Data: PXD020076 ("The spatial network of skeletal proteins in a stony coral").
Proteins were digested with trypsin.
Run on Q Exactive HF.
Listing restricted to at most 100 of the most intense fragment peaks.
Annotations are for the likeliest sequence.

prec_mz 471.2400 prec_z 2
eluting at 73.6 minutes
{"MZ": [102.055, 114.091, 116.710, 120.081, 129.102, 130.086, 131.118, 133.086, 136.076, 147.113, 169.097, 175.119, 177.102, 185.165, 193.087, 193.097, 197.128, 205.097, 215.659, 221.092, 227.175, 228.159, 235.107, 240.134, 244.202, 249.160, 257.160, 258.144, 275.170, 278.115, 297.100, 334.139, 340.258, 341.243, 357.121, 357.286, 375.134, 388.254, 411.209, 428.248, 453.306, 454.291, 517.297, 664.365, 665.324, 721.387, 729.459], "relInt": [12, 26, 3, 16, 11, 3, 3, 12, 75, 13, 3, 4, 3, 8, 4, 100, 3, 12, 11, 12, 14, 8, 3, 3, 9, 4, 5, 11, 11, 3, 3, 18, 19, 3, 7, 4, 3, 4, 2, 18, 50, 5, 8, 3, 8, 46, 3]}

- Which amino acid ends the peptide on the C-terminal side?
  Lysine, K.

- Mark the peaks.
  y1 +K 147.113; y2 +Q 275.170; y3 +I 388.254; y4 +E 517.297; y5 +F 664.365; y6 +G 721.387; b2 +GY 221.092; b3 +G 278.115; y1-H2O 129.102; y1-NH3 130.086; y2-H2O 257.160; y2-NH3 258.144; a2 193.097; int(GF-CO) 177.102; int(GF) 205.097; int(GFE) 334.139; Imm-E 102.055; Imm-F 120.081; Imm-Y 136.076

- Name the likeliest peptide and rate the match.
  - GYGFEIQK - very strong

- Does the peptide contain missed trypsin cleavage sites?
  None.

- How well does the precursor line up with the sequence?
  The calculated m/z comes out at 471.2400, for an error of 0.0 ppm.

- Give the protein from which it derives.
  ADAM 17-like protease (Tace, A0A2B4SEW7), residues 267 to 274.